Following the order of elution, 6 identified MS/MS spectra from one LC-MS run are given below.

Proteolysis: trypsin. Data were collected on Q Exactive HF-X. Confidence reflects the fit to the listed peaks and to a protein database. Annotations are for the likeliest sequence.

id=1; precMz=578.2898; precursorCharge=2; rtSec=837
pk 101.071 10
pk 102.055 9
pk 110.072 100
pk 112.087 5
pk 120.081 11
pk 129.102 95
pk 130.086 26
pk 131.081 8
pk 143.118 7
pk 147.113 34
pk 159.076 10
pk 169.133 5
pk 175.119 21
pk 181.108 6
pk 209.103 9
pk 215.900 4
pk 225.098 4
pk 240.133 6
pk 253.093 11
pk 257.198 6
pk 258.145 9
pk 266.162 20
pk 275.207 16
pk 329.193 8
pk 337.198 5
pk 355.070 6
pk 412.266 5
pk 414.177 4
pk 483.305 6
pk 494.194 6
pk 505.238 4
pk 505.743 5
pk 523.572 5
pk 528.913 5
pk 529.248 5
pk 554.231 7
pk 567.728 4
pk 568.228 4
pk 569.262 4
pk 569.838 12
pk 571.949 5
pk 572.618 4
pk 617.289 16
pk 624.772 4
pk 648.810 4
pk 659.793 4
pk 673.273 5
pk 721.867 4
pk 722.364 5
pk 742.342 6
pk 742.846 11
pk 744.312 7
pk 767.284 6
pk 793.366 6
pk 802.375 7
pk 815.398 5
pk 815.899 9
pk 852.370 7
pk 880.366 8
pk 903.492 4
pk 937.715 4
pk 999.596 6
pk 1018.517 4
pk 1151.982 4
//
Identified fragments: 147.113 = y1 | 275.207 = y2 | 412.266 = y3 | 483.305 = y4 | 903.492 = y7 | 1018.517 = y8 | 253.093 = b2 | 673.273 = b5 | 744.312 = b6 | 505.238 = b8(2+) | 129.102 = y1-H2O | 130.086 = y1-NH3 | 257.198 = y2-H2O | 225.098 = a2 | 337.198 = internal AHK | 110.072 = immonium H | 120.081 = immonium F | 505.743 = b8(2+) 13C
Potential peptides: {"HDC[Carbamidomethyl]FLAHKK": 0.99}
Mass error: -0.4 ppm

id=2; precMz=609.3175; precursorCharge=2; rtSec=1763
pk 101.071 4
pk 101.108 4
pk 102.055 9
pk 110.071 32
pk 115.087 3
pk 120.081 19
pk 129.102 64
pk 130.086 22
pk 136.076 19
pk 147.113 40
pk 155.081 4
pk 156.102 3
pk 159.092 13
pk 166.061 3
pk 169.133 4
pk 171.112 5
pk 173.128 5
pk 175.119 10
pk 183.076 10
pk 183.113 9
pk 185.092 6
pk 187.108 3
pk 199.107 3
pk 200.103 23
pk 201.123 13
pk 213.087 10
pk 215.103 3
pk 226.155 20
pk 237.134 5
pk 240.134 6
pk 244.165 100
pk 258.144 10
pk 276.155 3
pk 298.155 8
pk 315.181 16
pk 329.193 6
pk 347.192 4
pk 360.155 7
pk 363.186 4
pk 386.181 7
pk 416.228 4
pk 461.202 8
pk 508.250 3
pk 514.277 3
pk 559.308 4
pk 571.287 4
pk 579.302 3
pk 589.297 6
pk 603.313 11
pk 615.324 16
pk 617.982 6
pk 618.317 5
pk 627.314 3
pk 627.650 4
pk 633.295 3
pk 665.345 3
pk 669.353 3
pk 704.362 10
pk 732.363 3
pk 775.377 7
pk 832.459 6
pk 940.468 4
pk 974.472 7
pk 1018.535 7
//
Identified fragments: 147.113 = y1 | 244.165 = y2 | 603.313 = y5 | 704.362 = y6 | 832.459 = y7 | 1018.535 = y8 | 200.103 = b2 | 386.181 = b3 | 514.277 = b4 | 615.324 = b5 | 974.472 = b8 | 129.102 = y1-H2O | 130.086 = y1-NH3 | 226.155 = y2-H2O | 183.076 = b2-NH3 | 171.112 = internal TP-CO | 185.092 = internal DP-CO | 199.107 = internal TP | 213.087 = internal DP | 315.181 = internal WK | 360.155 = internal PFD | 416.228 = internal WKT | 461.202 = internal TPFD | 101.071 = immonium Q | 101.108 = immonium K | 120.081 = immonium F | 159.092 = immonium W
Potential peptides: {"AQWKTPFDPK": 0.99}
Mass error: -3.0 ppm

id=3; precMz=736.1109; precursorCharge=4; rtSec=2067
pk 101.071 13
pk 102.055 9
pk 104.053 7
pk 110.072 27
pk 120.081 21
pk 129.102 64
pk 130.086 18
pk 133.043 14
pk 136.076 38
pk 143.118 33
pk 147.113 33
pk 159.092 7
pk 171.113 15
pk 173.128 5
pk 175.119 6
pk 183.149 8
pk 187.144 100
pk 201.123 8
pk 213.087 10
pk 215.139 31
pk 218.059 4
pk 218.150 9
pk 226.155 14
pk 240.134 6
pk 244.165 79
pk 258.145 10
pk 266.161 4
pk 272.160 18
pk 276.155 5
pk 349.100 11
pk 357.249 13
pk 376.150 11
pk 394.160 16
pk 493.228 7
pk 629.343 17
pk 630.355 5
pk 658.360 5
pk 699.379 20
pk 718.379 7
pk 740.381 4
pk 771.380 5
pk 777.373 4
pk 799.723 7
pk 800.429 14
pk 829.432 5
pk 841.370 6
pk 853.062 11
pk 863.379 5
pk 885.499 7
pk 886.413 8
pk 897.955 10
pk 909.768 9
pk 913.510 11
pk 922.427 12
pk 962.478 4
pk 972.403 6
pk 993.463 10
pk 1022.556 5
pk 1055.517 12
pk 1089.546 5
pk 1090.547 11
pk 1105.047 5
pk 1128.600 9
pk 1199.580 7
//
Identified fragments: 147.113 = y1 | 218.150 = y2 | 629.343 = y5 | 885.499 = y7 | 1022.556 = y8 | 829.432 = y14(2+) | 897.955 = y15(2+) | 962.478 = y16(2+) | 1055.517 = y17(2+) | 1105.047 = y18(2+) | 799.723 = y20(3+) | 853.062 = y21(3+) | 909.768 = y23(3+) | 215.139 = b2 | 272.160 = b3 | 129.102 = y1-H2O | 130.086 = y1-NH3 | 201.123 = y2-NH3 | 187.144 = a2 | 244.165 = a3 | 143.118 = internal LG-CO | 171.113 = internal LG | 218.059 = internal C[Carbamidomethyl]G | 266.161 = internal HK | 349.100 = internal C[Carbamidomethyl]GM | 101.071 = immonium Q | 102.055 = immonium E | 104.053 = immonium M | 110.072 = immonium H | 133.043 = immonium C(cam) | 136.076 = immonium Y | 159.092 = immonium W
Potential peptides: {"TLGLC[Carbamidomethyl]GMVWEHKDGTAYHKQPWQAK": 0.99}
Mass error: -0.6 ppm

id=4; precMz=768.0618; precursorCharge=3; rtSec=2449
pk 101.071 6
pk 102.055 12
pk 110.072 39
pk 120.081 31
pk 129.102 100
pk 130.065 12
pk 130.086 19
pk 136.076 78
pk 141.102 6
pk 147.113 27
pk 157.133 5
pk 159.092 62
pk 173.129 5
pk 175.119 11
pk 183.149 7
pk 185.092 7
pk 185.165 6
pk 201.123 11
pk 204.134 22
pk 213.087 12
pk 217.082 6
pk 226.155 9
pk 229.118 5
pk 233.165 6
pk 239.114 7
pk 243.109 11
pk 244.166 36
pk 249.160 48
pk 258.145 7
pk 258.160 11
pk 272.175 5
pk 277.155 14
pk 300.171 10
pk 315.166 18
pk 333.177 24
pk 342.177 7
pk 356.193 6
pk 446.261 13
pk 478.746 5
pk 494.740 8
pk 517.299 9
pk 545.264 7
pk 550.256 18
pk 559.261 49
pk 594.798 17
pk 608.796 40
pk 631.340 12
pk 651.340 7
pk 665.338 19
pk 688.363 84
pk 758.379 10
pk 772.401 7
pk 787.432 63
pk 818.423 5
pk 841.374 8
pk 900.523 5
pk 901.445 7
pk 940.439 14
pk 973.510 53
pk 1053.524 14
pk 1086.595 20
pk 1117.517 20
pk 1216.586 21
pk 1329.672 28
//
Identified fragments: 147.113 = y1 | 204.134 = y2 | 333.177 = y3 | 446.261 = y4 | 517.299 = y5 | 631.340 = y6 | 688.363 = y7 | 787.432 = y8 | 973.510 = y9 | 1086.595 = y10 | 277.155 = b2 | 772.401 = b6 | 901.445 = b7 | 494.740 = b8(2+) | 1117.517 = b9 | 559.261 = b9(2+) | 1216.586 = b10 | 608.796 = b10(2+) | 1329.672 = b11 | 665.338 = b11(2+) | 758.379 = b12(2+) | 129.102 = y1-H2O | 130.086 = y1-NH3 | 315.166 = y3-H2O | 478.746 = y9-NH3(2+) | 550.256 = b9-H2O(2+) | 249.160 = a2 | 201.123 = internal EV-CO | 217.082 = internal ES | 229.118 = internal EV | 243.109 = internal GNA | 272.175 = internal LW-CO | 300.171 = internal LW | 342.177 = internal VGNA | 356.193 = internal GNAI | 102.055 = immonium E | 110.072 = immonium H | 136.076 = immonium Y | 159.092 = immonium W
Potential peptides: {"YLKTEHESEVLWVGNAIEGK": 0.99}
Mass error: -0.2 ppm

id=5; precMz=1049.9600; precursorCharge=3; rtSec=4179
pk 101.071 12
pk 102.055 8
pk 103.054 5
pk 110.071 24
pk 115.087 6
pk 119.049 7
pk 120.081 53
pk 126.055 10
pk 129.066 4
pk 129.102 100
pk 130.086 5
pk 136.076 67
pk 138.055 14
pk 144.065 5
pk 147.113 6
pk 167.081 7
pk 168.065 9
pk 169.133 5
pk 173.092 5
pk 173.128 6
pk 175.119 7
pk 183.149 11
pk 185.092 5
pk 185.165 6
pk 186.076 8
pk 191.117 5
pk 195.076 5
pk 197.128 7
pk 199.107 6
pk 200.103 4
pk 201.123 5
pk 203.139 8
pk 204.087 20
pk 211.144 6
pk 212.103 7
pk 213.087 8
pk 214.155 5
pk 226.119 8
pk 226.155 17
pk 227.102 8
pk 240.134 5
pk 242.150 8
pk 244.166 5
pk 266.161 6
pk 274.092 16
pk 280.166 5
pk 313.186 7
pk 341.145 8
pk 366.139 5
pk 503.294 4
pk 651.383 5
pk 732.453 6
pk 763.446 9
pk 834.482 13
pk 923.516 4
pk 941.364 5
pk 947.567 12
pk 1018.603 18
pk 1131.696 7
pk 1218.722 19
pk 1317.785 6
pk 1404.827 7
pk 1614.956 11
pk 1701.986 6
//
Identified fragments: 175.119 = y1 | 503.294 = y5 | 763.446 = y7 | 834.482 = y8 | 947.567 = y9 | 1018.603 = y10 | 1131.696 = y11 | 1218.722 = y12 | 1317.785 = y13 | 1404.827 = y14 | 1614.956 = y16 | 1701.986 = y17 | 242.150 = b2 | 313.186 = b3 | 651.383 = b6-NH3 | 101.071 = a1 | 214.155 = a2 | 120.081 = immonium F
Potential peptides: {"QLALKNPNKNVILSPLSVSIALAFLSLGAR": 0.90}
Mass error: +1.2 ppm

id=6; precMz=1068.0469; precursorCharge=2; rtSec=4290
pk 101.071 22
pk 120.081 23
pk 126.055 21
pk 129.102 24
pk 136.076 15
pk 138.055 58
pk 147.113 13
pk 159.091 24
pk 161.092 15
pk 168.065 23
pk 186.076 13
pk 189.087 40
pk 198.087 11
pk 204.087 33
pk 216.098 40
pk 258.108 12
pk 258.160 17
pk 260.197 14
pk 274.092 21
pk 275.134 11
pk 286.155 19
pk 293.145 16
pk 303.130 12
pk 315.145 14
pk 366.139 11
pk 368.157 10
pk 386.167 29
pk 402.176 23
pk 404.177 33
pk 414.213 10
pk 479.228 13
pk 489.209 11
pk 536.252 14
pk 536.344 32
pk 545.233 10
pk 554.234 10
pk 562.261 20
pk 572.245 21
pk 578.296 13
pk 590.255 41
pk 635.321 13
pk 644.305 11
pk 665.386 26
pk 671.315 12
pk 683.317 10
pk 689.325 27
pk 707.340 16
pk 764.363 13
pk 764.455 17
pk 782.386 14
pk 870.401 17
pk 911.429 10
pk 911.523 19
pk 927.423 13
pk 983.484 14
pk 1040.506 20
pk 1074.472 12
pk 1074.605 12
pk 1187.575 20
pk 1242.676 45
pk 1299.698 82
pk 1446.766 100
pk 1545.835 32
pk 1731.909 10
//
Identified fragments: 147.113 = y1 | 260.197 = y2 | 536.344 = y4 | 665.386 = y5 | 764.455 = y6 | 911.523 = y7 | 1242.676 = y10 | 1299.698 = y11 | 1446.766 = y12 | 1545.835 = y13 | 1731.909 = y14 | 189.087 = b2 | 404.177 = b4 | 590.255 = b5 | 689.325 = b6 | 129.102 = y1-H2O | 258.108 = b3-H2O | 386.167 = b4-H2O | 572.245 = b5-H2O | 671.315 = b6-H2O | 161.092 = a2 | 562.261 = a5 | 198.087 = internal SQ-H2O | 216.098 = internal SQ | 258.160 = internal WV-CO | 286.155 = internal WV | 303.130 = internal SSQ | 315.145 = internal QW | 402.176 = internal SQW | 414.213 = internal QWV | 479.228 = internal PAYF | 489.209 = internal SSQW | 578.296 = internal PAYFV | 707.340 = internal PAYFVE | 101.071 = immonium Q | 120.081 = immonium F | 136.076 = immonium Y | 159.091 = immonium W
Potential peptides: {"TSSQWVFGPAYFVEYLIK": 0.99}
Mass error: +0.8 ppm